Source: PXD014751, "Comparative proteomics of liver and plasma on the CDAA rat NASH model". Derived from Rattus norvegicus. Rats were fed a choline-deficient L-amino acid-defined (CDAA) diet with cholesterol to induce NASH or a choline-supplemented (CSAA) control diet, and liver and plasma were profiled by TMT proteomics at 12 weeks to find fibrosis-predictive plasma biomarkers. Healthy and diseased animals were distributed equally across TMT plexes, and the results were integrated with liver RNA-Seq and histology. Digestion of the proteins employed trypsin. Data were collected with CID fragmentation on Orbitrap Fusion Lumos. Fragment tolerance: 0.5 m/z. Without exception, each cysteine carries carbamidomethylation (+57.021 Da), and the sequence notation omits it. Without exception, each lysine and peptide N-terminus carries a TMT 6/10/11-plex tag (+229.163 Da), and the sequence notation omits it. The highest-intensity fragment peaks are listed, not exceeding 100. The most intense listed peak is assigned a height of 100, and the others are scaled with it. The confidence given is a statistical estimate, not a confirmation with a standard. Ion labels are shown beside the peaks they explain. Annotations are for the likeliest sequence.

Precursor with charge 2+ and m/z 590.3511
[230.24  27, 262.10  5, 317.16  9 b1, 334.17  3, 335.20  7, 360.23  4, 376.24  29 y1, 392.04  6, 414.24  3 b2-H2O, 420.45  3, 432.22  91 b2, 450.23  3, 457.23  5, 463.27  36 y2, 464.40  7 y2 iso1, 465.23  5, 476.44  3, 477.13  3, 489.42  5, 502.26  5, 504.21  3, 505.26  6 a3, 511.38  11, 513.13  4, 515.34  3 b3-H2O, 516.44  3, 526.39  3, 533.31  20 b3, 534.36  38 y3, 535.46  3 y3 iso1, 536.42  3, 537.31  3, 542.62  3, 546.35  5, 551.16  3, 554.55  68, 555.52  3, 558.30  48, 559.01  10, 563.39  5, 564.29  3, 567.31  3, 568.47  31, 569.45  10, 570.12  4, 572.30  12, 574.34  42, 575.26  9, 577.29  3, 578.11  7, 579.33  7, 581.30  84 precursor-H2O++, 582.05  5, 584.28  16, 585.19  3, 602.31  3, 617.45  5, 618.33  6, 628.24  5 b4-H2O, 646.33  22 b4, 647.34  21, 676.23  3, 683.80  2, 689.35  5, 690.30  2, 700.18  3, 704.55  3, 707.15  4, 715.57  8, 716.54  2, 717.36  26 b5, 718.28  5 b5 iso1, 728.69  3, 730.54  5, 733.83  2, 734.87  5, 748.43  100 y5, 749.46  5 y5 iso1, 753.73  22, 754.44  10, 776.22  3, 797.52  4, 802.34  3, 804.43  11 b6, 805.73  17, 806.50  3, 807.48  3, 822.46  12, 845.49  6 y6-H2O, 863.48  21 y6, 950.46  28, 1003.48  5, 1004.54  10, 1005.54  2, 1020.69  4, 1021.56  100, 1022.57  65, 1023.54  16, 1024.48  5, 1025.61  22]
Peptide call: SDTLASK, 99%
PTMs: only the fixed ones
Formula: C45[13C]8H92N10[15N]2O17
Intensity explained: 39%
Bond coverage: 6 of 6
Residues whose order the peaks leave open: none